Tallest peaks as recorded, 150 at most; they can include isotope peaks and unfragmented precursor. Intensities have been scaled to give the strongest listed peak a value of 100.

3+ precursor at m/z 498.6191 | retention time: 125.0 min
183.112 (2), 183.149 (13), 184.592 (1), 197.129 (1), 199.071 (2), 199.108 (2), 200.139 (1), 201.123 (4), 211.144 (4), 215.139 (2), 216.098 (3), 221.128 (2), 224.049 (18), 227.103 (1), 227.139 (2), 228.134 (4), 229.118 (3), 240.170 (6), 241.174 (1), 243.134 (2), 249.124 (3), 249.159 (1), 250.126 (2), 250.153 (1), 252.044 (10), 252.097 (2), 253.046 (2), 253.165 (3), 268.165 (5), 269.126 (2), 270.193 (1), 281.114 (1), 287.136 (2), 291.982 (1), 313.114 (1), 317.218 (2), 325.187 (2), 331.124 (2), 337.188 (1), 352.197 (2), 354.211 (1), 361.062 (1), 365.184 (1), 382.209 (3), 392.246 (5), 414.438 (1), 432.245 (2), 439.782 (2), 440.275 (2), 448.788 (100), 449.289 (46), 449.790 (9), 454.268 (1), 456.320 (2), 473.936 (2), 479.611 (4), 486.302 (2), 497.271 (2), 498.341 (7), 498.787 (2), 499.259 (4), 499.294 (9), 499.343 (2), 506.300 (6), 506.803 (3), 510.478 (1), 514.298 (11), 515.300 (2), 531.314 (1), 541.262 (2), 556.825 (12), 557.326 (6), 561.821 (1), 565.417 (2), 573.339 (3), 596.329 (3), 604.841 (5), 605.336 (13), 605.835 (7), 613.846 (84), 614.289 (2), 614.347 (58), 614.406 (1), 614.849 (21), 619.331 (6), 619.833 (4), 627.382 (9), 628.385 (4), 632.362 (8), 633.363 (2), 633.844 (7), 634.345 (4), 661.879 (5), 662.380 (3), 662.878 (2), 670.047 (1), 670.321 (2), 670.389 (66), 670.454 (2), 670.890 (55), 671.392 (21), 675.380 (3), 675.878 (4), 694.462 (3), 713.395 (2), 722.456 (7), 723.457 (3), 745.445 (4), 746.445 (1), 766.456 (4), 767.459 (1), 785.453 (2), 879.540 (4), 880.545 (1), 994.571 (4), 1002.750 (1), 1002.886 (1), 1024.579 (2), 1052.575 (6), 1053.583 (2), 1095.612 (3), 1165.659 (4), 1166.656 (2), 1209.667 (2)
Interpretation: GPINTDIRLPLER
Match probability: 0.99
Alternative assignments: none
Modified residues: none | Molecular formula: C65H112N20O20 | Monoisotopic mass: 1492.8362 Da | Precursor error: -0.5 ppm | Explained intensity: 76% | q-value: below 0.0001 | Protein: ATP synthase subunit alpha (atpA, Q8KAW8) | Location: 121-133 | Organism: Chlorobaculum tepidum | Residues the ladder does not order: P10-R13
Annotation:
183.15	int(PI-28)
200.14	int(IN-28)
201.12	int(DI-28)
211.14	int(PI)
215.14	int(LE-28)
216.10	int(NT)
228.13	int(IN)
229.12	int(DI)
240.17	a3
241.17	a3 isotope
243.13	int(LE)
250.15	b3-18
268.17	b3
270.19	int(IR)
287.14	y2-17
313.11	int(NTD-18)
325.19	int(PIN)
331.12	int(NTD)
354.21	a4
365.18	b4-17
382.21	b4
392.25	y6^2
439.78	y7-18^2
440.28	y7-17^2
448.79	y7^2
449.29	y7^2 isotope
449.79	y7^2 2nd isotope
479.61	y12^3
506.30	y8^2
506.80	y8^2 isotope
514.30	y4
515.30	y4 isotope
541.26	int(PINTD)
556.83	y9^2
557.33	y9^2 isotope
604.84	y10-18^2
605.34	y10-17^2
605.84	y10-17^2 isotope
613.85	y10^2
614.35	y10^2 isotope
614.85	y10^2 2nd isotope
627.38	y5
628.39	y5 isotope
661.88	y11-17^2
662.38	y11-17^2 isotope
662.88	y11-17^2 2nd isotope
670.39	y11^2
670.89	y11^2 isotope
671.39	y11^2 2nd isotope
766.46	y6-17
767.46	y6-17 isotope
879.54	y7-17
880.55	y7-17 isotope
994.57	y8-17
1095.61	y9-17
1209.67	y10-17

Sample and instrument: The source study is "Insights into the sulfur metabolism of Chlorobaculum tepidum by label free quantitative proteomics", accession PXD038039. The sample is from Chlorobaculum tepidum TLS. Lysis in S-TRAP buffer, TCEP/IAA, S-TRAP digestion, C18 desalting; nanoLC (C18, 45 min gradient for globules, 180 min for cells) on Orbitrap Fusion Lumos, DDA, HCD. Sample conditions: material: whole cell lysate; time: 40 hours post incubation. Cleaved with trypsin. These are HCD spectra.